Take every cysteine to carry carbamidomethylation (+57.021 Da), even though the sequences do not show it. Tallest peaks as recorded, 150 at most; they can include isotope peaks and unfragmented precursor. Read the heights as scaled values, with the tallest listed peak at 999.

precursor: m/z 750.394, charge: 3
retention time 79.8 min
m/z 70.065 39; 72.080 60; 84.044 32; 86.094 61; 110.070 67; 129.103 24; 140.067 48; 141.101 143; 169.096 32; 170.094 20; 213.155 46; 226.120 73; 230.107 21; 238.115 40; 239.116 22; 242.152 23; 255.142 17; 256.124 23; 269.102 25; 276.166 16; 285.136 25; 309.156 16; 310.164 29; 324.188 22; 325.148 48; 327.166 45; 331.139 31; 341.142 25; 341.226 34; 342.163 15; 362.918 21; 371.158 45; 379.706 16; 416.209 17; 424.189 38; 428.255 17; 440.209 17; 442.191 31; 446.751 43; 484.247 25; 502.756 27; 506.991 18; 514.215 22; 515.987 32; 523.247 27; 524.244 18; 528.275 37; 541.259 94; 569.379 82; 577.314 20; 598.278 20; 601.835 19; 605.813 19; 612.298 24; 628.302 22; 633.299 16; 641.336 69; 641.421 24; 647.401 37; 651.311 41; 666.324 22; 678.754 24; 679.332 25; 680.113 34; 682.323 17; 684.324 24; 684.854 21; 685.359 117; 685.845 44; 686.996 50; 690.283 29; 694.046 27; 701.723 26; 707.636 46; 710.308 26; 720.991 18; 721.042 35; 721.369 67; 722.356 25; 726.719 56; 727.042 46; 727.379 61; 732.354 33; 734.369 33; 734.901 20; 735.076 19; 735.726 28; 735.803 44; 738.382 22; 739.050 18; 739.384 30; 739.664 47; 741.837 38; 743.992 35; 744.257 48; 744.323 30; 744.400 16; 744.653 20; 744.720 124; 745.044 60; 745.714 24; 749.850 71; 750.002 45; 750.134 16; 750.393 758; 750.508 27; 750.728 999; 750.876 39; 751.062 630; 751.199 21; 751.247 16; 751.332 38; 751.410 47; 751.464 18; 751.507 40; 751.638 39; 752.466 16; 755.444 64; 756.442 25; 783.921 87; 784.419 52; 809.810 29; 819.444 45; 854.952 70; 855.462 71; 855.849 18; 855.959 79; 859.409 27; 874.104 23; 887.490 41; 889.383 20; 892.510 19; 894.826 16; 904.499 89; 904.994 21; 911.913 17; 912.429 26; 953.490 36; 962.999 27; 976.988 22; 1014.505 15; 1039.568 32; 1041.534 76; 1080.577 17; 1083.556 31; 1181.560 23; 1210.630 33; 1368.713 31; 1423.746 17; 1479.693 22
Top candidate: APGTDVAAVVSAGNFHGEPLALR, confident
Elemental formula: C99H157N29O31; Calculated mass: 2248.1600 Da; Intensity explained: 57%; Cleavages seen: 16 of 22; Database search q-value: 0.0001; Organism: Haloferax mediterranei; Neutral mass: 2248.160 Da; Order not shown by the fragments: G17-E18, P19-R23
Explained peaks:
prec+++ iso1 750.728
prec+++ 750.393
prec+++ iso2 751.062
a(2) 141.101
prec-NH3+++ 744.720
b(6) 541.259
y(18)++ 904.499
y(15)++ 783.921
y(5) 569.379
b(3) 226.120
y(17)++ 854.952
y(12)++ 641.336
imm(H) 110.070
y(7) 755.444
imm(L/I) 86.094
imm(V) 72.080
y(22)+++ 726.719
y(15)++ iso1 784.419
y(16)++ 819.444
internal PGTD 371.158
b(4) 327.166
y(8)++ 446.751
imm(P) 70.065
b(5)-H2O 424.189
y(19)-NH3++ 953.490
b(14) 1210.630
b(2) 169.096
imm(E-H2O) 84.044
y(9) 1039.568
y(13) 1368.713
b(5) 442.191
b(6)-H2O 523.247
y(7) iso1 756.442
b(7) 612.298
internal VAA 242.152
y(13)++ 684.854
y(18)++ iso1 904.994
y(10)++ 577.314
y(11)++ 605.813
y(8) 892.510
y(22)-H2O++ 1080.577
prec-H2O+++ 744.400
b(4)-H2O 309.156

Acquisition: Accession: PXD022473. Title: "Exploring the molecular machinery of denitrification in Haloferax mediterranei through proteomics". Sample origin: Haloferax mediterranei ATCC 33500. Sample conditions: strain: R-4 (ATCC 33500); material: membrane fraction (detergent micelles); genotype: wild type; treatment: anaerobic with 50 mM nitrate (denitrifying); time: 6 days anaerobic incubation; medium: 20% salt water with 0.5% yeast extract; extract: Triton X-100 solubilised membrane proteins; method: reversed-phase peptide LC, positive ESI QTOF, Auto MS/MS. The protease used was trypsin. Peptides were fragmented with CID.